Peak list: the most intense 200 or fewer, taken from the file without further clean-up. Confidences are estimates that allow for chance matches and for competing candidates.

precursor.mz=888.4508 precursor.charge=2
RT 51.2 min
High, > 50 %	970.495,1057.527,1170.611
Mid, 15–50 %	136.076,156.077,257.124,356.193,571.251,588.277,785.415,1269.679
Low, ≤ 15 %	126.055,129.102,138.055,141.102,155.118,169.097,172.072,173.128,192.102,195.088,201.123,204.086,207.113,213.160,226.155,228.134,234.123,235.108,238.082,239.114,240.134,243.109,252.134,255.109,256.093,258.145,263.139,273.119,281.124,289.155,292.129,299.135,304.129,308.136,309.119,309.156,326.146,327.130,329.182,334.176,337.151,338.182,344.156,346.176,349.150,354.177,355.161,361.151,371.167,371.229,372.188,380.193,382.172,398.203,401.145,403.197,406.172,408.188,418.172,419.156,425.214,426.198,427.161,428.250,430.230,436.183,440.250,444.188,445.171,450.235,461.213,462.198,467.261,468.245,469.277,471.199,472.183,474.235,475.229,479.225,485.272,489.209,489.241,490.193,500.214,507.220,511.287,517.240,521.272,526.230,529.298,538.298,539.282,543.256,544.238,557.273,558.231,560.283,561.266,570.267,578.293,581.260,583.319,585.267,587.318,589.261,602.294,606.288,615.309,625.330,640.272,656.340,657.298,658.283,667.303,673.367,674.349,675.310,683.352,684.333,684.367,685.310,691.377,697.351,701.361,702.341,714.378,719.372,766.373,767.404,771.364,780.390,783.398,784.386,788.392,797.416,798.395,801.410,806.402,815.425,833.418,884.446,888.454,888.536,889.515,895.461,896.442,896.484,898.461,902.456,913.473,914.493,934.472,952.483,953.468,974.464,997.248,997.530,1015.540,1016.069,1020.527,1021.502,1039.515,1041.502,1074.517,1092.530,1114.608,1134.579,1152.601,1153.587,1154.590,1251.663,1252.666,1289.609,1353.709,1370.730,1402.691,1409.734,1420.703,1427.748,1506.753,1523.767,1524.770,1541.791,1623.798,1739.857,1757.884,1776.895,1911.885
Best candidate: YANGTVLSGQTTNIVTH
Probability: 0.99
Modifications: none
Chemical formula: C76H122N22O27
Mass error: +1.2 ppm
Matched intensity: 68%
From protein: Bone morphogenetic protein receptor type-2 (BMPR2, Q13873)
Neutral mass: 1774.887 Da
Order not shown by the fragments: Y1-A2
Peak labels: 136.076 [imm. Y] | 156.077 [y1] | 172.072 [int. NG] | 173.128 [int. TV-CO] | 201.123 [int. TV] | 207.113 [a2] | 213.160 [int. VL] | 228.134 [int. NI] | 235.108 [b2] | 239.114 [y2-H2O] | 240.134 [int. GTV-H2O] | 243.109 [int. ANG] | 255.109 [int. NGT-H2O] | 257.124 [y2] | 258.145 [int. GTV] | 273.119 [int. NGT] | 329.182 [int. TNI] | 338.182 [y3-H2O] | 344.156 [int. ANGT] | 349.150 [b3] | 356.193 [y3] | 371.229 [int. GTVL] | 372.188 [int. NGTV] | 406.172 [b4] | 428.250 [int. TNIV] | 430.230 [int. TTNI] | 469.277 [y4] | 479.225 [a5] | 489.209 [b5-H2O] | 490.193 [b5-NH3] | 507.220 [b5] | 578.293 [a6] | 583.319 [y5] | 588.277 [b6-H2O] | 589.261 [b6-NH3] | 606.288 [b6] | 684.367 [y6] | 691.377 [a7] | 701.361 [b7-H2O] | 702.341 [b7-NH3] | 714.378 [y14(2+)] | 719.372 [b7] | 767.404 [y7-H2O] | 785.415 [y7] | 788.392 [b8-H2O] | 806.402 [b8] | 888.454 [precursor(2+)] | 895.461 [y8-H2O] | 896.442 [y8-NH3] | 913.473 [y8] | 952.483 [y9-H2O] | 953.468 [y9-NH3] | 970.495 [y9] | 974.464 [b10-NH3] | 1039.515 [y10-H2O] | 1057.527 [y10] | 1074.517 [b11-H2O] | 1092.530 [b11] | 1152.601 [y11-H2O] | 1153.587 [y11-NH3] | 1154.590 [y11-NH3+i] | 1170.611 [y11] | 1251.663 [y12-H2O] | 1252.666 [y12-H2O+i] | 1269.679 [y12] | 1289.609 [b13-H2O] | 1353.709 [y13-NH3] | 1370.730 [y13] | 1402.691 [b14-H2O] | 1409.734 [y14-H2O] | 1420.703 [b14] | 1427.748 [y14] | 1541.791 [y15]

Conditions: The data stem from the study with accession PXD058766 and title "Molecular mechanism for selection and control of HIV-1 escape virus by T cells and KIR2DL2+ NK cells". The study covers Homo sapiens and Human immunodeficiency virus 1. Conditions of this sample: strain: CD4.221-C*12:02; material: B lymphoblastoid cells; treatment: HIV-1 NL4-3 PolV472A infection; genotype: virus Pol V472A mutant; time: 3 days post infection; extract: HLA class I peptides (W6/32 immunoprecipitation); fraction: even fraction pool. The peptides were analyzed without enzymatic digestion. The spectra were recorded on Q Exactive HF.